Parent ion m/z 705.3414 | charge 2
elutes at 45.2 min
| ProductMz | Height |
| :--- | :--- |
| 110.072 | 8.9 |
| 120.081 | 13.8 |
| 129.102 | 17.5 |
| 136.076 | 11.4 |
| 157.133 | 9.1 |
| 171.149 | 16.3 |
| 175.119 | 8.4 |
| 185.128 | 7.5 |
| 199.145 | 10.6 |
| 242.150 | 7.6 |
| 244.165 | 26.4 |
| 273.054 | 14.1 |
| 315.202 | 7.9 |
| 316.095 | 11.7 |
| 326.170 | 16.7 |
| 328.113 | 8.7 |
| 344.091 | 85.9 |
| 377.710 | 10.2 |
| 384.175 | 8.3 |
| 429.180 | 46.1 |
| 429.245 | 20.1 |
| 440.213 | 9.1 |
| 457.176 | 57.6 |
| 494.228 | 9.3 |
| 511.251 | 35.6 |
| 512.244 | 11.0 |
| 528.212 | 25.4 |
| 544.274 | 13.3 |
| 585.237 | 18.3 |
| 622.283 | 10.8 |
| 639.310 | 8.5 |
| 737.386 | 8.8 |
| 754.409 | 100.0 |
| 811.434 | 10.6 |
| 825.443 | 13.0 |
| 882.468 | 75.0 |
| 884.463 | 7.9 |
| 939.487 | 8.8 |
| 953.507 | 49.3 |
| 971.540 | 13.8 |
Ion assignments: {"y2+ +PK": 244.165, "y3+ +A": 315.202, "y4+ +N": 429.245, "y5+ +D": 544.274, "y7+ +PL": 754.409, "y7++": 377.710, "y8+ +A": 825.443, "y9+ +G": 882.468, "y10+ +A": 953.507, "b2+ +C[Pyro-carbamidomethyl]E": 273.054, "b3+ +A": 344.091, "b4+ +L": 457.176, "b5+ +A": 528.212, "b6+ +G": 585.237, "y1-H2O+": 129.102, "y7-NH3+": 737.386, "a3+": 316.095, "a4+": 429.180, "internal AL-CO": 157.133, "internal AL": 185.128, "internal LAG": 242.150, "internal PLD": 326.170, "internal PLDN": 440.213, "internal PLDNA": 511.251}
Plausible peptides:
  C[Pyro-carbamidomethyl]EALAGAPLDNAPK - likely

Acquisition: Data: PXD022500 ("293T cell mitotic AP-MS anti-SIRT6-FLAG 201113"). The sample was obtained from Homo sapiens. The sample: strain: HEK293T; material: cells; treatment: paclitaxel (mitotic arrest); time: mitosis; medium: DMEM with 10% fetal bovine serum; extract: anti-FLAG immunoprecipitation, in-gel digest. Enzymatic digestion was performed using trypsin. The mass spectrometer used was Q Exactive HF, with HCD as the fragmentation method.